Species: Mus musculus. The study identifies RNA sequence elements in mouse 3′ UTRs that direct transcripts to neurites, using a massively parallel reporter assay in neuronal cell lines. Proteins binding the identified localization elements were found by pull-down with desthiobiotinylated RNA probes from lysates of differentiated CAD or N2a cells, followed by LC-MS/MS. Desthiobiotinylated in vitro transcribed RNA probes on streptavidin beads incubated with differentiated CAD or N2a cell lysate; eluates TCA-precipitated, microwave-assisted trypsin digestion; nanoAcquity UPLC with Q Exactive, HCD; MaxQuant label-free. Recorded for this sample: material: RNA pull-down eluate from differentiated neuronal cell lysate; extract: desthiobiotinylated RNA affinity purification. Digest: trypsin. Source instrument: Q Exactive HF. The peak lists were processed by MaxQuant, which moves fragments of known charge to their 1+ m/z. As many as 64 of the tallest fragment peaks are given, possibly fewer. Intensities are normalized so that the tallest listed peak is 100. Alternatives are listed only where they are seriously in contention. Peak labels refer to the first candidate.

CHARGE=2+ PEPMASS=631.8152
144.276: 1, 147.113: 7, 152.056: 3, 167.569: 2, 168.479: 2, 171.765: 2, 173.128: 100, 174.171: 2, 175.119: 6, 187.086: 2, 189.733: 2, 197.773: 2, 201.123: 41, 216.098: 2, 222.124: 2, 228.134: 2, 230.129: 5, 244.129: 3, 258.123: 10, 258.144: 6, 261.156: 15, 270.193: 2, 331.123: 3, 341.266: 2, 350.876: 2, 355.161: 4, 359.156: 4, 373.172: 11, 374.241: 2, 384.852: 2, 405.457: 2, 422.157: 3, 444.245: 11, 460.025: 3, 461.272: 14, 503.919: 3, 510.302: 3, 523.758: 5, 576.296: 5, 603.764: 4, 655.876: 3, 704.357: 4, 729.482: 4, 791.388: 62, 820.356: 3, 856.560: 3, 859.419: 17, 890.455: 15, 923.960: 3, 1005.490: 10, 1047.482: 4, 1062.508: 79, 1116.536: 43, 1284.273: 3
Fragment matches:
| m/z | ion |
|---|---|
| 147.11 | y1 |
| 261.16 | y2 |
| 374.24 | y3 |
| 461.27 | y4 |
| 576.30 | y5 |
| 704.36 | y6 |
| 791.39 | y7 |
| 890.46 | y8 |
| 1005.49 | y9 |
| 1062.51 | y10 |
| 201.12 | b2 |
| 258.14 | b3 |
| 373.17 | b4 |
| 244.13 | y2-NH3 |
| 444.25 | y4-NH3 |
| 355.16 | b4-H2O |
| 173.13 | a2 |
| 216.10 | SQ internal |
| 228.13 | IN internal |
| 331.12 | SQD internal |
| 359.16 | GDVS internal |
Top hit: SLGDVSQDSINK
How sure: 99%
Modified residues: none | Chemical formula: C51H87N15O22 | Calculated mass: 1261.6150 Da | Intensity explained: 72% | Backbone bonds with an ion: 10 of 11 | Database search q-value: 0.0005 | Termini: one end was not made by the enzyme | Order not fixed by the main ion series: S1-L2